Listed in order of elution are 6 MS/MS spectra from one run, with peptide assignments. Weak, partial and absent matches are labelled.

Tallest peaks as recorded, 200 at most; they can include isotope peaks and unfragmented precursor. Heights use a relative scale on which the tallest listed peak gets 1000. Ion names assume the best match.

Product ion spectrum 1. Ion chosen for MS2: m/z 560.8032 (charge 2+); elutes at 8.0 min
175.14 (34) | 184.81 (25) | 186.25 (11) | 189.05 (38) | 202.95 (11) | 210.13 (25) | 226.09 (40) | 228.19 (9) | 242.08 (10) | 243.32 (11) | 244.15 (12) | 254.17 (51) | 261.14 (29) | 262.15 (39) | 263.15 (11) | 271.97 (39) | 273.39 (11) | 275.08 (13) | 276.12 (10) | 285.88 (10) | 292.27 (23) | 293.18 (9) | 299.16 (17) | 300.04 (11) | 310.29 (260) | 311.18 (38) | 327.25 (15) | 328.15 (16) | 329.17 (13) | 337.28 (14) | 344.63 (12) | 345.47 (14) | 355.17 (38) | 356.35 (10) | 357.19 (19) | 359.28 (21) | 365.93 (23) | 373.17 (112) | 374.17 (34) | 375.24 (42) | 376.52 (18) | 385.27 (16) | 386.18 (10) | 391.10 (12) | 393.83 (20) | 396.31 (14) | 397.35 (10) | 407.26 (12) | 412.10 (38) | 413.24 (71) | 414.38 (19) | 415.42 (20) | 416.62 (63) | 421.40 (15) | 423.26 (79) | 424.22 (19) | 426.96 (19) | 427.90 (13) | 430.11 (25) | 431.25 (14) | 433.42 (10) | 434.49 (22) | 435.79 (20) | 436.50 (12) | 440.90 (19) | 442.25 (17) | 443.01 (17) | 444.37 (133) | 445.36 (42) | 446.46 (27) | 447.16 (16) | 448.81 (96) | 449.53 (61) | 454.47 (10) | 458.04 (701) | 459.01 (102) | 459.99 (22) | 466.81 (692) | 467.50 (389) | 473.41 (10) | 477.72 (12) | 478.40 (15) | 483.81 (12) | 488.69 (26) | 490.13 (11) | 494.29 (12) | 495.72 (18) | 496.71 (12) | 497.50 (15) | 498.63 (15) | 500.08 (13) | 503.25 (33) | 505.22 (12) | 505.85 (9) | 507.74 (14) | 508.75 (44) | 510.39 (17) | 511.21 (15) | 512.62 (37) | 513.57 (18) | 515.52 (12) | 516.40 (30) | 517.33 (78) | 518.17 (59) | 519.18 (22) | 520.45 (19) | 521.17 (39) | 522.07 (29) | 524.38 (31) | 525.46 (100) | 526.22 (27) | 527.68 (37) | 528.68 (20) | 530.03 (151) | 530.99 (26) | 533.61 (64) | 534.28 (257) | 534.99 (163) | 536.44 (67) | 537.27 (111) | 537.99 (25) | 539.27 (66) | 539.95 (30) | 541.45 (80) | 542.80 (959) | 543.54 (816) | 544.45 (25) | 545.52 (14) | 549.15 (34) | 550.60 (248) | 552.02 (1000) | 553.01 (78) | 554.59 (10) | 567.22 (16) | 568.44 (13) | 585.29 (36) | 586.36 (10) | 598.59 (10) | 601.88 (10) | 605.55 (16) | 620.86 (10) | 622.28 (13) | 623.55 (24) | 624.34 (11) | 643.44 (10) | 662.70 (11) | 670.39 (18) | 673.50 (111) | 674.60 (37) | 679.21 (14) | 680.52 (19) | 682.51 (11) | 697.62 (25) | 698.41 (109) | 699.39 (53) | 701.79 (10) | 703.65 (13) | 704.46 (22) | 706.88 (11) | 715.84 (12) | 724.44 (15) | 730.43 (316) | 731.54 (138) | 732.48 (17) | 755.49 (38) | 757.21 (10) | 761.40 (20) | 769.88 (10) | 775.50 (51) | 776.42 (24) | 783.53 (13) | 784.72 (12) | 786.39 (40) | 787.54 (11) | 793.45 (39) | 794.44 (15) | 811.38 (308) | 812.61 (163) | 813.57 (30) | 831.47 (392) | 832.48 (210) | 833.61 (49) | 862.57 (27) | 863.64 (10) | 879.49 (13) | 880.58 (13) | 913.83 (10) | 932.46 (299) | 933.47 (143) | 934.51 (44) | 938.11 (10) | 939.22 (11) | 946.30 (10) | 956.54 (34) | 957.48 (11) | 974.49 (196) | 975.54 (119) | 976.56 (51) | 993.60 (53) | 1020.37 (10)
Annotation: none
Leading candidate: unidentified
Observed mass: 1119.592 Da

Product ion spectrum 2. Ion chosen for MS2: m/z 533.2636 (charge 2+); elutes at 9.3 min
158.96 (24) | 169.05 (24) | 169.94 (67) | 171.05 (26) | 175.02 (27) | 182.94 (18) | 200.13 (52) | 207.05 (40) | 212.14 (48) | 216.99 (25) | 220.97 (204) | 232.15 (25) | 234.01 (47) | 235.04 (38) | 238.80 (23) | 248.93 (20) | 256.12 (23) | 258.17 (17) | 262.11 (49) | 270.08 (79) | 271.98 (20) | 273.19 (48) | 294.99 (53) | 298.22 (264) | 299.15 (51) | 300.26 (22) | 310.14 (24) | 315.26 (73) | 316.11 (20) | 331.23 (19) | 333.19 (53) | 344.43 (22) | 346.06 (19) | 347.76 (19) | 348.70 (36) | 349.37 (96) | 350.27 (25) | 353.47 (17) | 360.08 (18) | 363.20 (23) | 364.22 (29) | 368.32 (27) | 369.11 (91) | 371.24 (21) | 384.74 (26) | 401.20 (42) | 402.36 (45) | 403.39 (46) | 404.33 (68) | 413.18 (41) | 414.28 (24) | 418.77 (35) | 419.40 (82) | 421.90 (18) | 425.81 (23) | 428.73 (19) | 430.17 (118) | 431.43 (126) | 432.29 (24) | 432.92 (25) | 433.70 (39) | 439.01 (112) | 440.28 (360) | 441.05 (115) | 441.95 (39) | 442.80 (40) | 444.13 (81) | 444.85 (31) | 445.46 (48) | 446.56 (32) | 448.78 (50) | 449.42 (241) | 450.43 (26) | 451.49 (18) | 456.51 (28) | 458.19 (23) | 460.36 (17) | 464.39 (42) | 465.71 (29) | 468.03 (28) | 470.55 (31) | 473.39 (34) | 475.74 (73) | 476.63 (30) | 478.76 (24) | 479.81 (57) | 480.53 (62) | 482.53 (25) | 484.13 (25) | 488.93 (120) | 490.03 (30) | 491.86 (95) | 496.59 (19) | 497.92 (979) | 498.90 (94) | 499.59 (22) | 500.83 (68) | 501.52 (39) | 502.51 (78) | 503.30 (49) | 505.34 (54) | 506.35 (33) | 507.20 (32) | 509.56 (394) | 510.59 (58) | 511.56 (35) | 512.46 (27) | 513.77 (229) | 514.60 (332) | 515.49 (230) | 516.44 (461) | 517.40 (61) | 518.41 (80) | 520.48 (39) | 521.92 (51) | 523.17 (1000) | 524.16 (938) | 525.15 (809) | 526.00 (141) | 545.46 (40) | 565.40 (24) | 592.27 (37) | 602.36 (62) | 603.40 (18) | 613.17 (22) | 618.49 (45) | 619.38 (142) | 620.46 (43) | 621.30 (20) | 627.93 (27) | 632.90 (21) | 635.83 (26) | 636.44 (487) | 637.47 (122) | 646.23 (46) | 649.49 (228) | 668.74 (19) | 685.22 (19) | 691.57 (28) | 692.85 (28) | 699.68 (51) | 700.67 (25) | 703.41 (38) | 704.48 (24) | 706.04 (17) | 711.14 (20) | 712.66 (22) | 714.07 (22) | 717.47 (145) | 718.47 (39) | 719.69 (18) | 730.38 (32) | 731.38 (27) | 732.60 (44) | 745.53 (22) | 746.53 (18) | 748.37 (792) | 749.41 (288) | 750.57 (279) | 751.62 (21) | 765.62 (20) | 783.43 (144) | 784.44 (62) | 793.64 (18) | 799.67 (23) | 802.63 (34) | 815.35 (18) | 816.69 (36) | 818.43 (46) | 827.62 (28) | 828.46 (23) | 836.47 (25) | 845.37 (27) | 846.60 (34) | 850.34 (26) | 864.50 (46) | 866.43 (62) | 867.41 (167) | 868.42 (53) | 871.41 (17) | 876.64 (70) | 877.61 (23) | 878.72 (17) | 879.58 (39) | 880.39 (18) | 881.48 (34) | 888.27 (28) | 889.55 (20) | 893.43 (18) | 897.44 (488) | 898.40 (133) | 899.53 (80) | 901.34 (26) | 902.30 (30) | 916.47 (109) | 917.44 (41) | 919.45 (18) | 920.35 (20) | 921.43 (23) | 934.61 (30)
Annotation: 349.37 y3 | 350.27 y3 isotope | 430.17 b4 | 449.42 y8^2+ | 464.39 y4 | 497.92 y9^2+ | 518.41 y5-NH3 | 602.36 b6 | 603.40 b6 isotope | 619.38 y6-NH3 | 620.46 y6-NH3 isotope | 636.44 y6 | 637.47 y6 isotope | 717.47 b7 | 718.47 b7 isotope | 783.43 y7 | 784.44 y7 isotope | 818.43 b8 | 897.44 y8 | 898.40 y8 isotope
Leading candidate: APNFTADTTK
Conf.: 0.85
Could also be: none close
Formula: C46H72N12O17; Observed mass: 1064.513 Da

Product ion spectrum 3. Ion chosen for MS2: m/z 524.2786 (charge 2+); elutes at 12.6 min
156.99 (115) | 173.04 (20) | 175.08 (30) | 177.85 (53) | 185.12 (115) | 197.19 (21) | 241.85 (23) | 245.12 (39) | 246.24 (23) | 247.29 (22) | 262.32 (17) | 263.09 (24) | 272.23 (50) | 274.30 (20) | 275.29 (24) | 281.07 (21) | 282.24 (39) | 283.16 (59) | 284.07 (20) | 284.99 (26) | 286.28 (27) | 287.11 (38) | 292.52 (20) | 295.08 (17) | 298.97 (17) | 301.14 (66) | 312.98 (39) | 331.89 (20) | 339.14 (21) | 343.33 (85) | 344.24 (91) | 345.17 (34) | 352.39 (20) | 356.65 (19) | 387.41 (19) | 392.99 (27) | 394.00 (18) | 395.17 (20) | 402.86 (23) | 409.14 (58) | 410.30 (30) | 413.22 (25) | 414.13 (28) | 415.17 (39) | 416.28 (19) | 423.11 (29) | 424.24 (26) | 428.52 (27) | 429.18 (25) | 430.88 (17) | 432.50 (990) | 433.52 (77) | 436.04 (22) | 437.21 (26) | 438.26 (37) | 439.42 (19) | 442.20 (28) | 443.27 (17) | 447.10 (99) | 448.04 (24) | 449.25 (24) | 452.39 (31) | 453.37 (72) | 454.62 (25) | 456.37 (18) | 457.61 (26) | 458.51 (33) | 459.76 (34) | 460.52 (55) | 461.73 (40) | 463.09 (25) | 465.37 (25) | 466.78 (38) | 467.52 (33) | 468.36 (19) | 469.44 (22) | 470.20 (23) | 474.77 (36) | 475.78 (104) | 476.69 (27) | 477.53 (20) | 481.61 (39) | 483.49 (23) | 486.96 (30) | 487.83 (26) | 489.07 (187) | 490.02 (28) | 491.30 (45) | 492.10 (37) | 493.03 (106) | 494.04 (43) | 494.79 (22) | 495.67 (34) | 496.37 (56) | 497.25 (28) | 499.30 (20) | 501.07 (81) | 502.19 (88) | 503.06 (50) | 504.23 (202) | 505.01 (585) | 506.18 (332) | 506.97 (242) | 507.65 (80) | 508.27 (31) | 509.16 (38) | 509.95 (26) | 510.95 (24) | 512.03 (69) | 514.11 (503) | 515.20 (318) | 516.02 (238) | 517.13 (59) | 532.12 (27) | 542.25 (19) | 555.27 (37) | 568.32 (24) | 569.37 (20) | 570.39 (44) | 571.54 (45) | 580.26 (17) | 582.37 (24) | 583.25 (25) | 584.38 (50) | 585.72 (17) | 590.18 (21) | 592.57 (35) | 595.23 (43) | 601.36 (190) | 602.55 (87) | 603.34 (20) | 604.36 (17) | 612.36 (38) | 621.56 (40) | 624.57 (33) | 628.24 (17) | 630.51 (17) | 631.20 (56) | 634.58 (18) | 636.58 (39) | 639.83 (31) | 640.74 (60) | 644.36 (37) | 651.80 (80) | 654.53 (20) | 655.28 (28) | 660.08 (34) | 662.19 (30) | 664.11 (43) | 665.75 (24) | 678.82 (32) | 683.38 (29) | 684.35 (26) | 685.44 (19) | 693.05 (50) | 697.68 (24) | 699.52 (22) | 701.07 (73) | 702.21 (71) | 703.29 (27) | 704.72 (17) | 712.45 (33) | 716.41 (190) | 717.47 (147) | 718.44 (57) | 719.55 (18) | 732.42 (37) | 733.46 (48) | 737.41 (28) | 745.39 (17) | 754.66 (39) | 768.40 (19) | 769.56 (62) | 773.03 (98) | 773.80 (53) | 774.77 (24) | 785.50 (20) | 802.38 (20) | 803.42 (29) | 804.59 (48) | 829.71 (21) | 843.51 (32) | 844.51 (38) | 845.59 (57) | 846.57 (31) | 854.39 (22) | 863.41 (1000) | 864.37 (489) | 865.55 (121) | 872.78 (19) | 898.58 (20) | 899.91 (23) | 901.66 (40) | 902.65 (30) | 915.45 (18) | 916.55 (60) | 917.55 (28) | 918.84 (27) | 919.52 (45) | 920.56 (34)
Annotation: 245.12 b2 | 415.17 b4-H2O | 447.10 y4 | 448.04 y4 isotope | 504.23 b5 | 601.36 b6 | 602.55 b6 isotope | 716.41 y7
Leading candidate: [Acetyl]-MASTAPTKAK
Conf.: 0.30
Could also be: none close
Observed mass: 1046.543 Da

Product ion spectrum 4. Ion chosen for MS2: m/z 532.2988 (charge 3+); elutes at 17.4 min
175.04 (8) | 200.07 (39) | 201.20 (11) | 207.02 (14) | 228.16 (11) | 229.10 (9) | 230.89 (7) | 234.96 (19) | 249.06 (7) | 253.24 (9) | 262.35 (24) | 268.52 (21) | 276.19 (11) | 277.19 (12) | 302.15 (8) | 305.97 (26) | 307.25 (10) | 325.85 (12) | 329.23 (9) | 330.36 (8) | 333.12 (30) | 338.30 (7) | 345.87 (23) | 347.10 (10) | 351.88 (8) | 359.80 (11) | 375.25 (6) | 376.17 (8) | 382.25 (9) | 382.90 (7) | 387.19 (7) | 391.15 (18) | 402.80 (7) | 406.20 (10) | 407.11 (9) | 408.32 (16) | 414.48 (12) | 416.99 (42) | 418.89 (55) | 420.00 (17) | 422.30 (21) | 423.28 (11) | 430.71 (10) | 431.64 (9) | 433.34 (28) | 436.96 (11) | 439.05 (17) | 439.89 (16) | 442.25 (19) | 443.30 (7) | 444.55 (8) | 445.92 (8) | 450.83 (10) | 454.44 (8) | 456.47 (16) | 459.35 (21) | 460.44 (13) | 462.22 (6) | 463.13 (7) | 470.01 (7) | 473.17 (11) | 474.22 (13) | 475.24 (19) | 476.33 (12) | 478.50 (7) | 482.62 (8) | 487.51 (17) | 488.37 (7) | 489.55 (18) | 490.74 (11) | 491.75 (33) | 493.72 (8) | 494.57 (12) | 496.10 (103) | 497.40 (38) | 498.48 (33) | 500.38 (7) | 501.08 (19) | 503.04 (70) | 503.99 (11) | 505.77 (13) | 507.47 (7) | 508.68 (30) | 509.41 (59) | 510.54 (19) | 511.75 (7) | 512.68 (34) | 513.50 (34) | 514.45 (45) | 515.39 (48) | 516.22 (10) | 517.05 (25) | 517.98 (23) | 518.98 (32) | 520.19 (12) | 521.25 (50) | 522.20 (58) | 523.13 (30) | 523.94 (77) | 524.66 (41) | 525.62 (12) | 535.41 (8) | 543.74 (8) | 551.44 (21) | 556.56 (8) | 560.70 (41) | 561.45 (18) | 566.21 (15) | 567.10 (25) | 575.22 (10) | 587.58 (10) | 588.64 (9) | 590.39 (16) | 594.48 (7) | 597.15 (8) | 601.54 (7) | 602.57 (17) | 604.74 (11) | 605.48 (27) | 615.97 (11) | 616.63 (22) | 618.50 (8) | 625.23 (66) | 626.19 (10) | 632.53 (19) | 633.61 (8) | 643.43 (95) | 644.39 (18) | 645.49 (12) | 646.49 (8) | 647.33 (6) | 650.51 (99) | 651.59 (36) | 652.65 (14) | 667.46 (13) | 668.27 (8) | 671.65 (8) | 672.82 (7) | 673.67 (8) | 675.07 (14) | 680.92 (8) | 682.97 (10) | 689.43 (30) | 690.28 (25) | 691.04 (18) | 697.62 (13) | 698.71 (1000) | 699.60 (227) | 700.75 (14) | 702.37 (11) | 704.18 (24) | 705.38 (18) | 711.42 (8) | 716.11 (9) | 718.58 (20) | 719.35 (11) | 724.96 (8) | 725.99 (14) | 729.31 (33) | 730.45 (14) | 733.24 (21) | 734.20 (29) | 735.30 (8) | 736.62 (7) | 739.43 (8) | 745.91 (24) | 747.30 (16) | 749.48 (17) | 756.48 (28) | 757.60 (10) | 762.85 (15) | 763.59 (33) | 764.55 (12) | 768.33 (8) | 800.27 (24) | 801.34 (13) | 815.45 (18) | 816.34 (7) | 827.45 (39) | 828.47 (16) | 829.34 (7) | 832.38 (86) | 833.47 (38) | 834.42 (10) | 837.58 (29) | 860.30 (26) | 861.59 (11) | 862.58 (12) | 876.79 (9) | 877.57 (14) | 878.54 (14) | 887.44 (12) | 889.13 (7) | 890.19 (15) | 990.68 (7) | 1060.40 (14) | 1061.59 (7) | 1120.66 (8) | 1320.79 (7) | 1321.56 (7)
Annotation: none
Leading candidate: no reliable match
Observed mass: 1593.875 Da

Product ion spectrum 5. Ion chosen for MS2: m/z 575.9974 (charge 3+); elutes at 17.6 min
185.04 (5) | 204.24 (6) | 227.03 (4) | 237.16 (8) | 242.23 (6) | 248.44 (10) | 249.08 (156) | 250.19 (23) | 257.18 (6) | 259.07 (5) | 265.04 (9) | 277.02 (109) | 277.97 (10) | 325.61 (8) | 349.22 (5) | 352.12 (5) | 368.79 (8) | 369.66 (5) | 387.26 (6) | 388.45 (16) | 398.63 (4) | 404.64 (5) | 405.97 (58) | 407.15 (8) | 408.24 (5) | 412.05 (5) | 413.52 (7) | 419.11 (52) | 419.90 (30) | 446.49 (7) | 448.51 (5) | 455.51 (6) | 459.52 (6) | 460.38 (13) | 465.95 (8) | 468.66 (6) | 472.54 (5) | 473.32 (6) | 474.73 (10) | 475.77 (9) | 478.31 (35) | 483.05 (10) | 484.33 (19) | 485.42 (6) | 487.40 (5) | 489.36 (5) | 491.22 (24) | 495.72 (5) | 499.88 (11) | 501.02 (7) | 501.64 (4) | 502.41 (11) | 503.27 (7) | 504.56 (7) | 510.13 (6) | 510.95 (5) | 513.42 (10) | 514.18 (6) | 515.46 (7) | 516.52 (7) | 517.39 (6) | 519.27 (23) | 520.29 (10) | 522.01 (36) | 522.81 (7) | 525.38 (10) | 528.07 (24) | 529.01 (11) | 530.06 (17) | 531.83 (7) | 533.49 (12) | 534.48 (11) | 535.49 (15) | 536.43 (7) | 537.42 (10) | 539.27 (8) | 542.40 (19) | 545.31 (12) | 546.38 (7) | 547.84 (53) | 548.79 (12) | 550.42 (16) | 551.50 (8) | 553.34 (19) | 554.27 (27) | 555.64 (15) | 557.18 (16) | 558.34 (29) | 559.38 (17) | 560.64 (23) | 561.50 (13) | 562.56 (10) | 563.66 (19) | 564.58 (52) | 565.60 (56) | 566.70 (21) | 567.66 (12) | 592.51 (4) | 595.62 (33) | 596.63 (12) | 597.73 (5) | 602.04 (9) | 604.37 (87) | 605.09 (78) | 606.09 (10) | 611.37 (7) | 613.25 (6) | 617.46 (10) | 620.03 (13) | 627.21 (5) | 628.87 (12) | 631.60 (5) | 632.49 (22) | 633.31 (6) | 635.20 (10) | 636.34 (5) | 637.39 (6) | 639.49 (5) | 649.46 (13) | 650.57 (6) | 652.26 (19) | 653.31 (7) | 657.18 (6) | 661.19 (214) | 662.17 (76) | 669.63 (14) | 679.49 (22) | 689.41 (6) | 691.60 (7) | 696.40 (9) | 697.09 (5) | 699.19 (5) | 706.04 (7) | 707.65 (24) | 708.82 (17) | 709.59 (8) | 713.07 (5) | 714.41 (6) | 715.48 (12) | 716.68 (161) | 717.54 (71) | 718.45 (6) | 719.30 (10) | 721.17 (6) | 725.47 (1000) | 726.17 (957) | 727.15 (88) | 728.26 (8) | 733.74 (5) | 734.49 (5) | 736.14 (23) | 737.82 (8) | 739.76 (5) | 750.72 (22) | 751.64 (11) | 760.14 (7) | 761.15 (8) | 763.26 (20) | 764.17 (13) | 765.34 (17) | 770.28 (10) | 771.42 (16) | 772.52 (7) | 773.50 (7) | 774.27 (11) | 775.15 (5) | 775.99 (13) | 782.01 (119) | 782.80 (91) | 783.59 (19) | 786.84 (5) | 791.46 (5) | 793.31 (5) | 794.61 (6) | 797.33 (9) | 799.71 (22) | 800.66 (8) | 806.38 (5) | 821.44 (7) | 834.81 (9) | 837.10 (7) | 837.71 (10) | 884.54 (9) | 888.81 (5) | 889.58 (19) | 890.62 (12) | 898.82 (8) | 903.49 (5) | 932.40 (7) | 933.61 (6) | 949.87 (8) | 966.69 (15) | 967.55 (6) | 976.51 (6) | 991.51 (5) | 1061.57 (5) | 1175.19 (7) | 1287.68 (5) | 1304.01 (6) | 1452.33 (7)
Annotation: none
Leading candidate: none found
Observed mass: 1724.970 Da

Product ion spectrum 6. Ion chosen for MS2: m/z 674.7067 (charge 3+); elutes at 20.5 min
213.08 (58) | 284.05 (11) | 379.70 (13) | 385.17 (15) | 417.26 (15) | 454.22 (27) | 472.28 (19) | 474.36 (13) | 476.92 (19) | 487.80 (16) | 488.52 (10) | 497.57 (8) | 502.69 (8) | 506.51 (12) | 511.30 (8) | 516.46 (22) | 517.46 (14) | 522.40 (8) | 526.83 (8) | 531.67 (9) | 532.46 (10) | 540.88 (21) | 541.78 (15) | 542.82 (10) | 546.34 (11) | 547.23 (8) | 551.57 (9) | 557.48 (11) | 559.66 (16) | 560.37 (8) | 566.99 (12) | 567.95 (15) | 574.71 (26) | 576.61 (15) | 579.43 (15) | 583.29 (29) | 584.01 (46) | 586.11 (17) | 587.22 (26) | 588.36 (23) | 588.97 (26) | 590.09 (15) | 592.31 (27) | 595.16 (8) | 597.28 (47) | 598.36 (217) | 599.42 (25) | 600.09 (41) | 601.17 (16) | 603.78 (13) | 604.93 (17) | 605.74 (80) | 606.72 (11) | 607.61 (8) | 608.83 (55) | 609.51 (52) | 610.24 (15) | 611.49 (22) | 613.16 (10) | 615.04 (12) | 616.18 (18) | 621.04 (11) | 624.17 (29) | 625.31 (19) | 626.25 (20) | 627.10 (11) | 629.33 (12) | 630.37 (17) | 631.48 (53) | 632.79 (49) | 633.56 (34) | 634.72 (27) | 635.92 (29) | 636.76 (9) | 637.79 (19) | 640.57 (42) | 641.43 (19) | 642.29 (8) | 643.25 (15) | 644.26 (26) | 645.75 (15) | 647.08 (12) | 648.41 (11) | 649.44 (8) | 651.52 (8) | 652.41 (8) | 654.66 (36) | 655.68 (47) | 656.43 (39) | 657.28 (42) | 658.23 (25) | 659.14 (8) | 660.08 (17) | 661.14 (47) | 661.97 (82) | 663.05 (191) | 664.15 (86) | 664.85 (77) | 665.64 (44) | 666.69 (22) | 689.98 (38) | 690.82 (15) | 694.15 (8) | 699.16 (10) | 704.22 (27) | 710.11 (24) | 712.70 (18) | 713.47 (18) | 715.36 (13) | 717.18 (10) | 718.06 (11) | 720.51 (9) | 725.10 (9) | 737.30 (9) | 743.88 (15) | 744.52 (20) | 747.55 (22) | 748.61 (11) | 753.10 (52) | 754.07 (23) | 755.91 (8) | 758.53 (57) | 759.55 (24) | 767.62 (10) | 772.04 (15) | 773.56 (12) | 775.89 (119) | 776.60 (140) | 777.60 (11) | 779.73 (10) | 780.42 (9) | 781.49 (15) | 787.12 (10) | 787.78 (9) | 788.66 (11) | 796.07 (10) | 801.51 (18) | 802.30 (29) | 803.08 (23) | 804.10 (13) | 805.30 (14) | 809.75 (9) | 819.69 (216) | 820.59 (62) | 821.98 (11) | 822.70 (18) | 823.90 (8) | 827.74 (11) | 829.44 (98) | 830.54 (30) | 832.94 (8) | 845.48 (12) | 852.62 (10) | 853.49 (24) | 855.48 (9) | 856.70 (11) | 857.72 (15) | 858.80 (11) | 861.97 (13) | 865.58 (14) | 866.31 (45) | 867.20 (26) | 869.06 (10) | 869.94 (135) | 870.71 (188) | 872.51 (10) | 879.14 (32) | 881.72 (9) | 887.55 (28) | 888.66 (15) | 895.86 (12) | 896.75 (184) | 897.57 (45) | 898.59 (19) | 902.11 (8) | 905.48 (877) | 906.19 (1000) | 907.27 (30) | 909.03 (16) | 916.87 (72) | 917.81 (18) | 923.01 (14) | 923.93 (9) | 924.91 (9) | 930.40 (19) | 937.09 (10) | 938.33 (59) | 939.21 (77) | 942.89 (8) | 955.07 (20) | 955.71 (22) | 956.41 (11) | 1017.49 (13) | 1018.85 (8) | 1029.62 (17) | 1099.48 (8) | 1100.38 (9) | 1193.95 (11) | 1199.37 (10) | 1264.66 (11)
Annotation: none
Leading candidate: no peptide assigned
Observed mass: 2021.098 Da

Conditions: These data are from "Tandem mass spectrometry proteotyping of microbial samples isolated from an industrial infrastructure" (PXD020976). Microbial isolates from water of two industrial radionuclide storage pools were cultured and identified by tandem mass spectrometry proteotyping (phylopeptidomics). Each isolate proteome was analysed to determine its taxonomy, with no experimental comparison between conditions. Cell pellets lysed in LDS buffer with bead-beating, short SDS-PAGE migration, in-gel trypsin digestion, nanoLC C18 gradient, LTQ-Orbitrap XL MS/MS. Cleaved with trypsin. MS2 resolution: low (0.5 m/z tolerance).